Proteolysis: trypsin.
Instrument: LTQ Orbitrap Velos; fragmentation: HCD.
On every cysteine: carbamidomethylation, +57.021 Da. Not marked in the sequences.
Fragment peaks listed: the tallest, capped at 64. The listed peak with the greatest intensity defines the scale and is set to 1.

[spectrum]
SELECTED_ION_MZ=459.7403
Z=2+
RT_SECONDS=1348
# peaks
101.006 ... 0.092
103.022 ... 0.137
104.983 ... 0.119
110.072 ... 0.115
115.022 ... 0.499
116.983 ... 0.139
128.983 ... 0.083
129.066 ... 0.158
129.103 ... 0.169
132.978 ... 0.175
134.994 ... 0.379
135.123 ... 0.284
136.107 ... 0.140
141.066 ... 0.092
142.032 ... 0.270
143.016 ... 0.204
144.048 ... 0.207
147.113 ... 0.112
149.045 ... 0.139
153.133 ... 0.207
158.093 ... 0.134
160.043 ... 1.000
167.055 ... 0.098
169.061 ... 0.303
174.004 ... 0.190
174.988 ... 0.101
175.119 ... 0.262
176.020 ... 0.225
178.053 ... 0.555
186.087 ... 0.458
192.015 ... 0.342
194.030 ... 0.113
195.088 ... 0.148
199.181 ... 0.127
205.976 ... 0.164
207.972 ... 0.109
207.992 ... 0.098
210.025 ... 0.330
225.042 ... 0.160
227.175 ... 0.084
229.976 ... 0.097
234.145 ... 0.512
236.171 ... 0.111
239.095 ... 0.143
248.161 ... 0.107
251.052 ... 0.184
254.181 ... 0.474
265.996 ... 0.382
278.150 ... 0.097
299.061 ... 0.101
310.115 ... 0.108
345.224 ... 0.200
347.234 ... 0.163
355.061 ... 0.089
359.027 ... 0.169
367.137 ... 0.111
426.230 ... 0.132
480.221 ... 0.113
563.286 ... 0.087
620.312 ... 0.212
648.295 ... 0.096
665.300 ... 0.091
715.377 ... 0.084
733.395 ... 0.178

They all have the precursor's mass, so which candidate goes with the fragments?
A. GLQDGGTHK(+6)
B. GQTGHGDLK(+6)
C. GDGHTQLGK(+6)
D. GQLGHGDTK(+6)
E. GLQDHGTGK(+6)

Answer D: GQLGHGDTK(+6). Series b and y, matched ions: 2 for A, 3 for B, 2 for C, 8 for D and 2 for E.

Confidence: confident
Explained peaks: y1 at 153.13; y2 at 254.18; y4 at 426.23; y5 at 563.29; y6 at 620.31; y7 at 733.40; b2 at 186.09; b7 at 665.30; y1-H2O at 135.12; y1-NH3 at 136.11; y2-H2O at 236.17; y7-H2O at 715.38; b2-NH3 at 169.06; a2 at 158.09; internal-HGD at 310.12; internal-GHGD at 367.14; imm. H at 110.07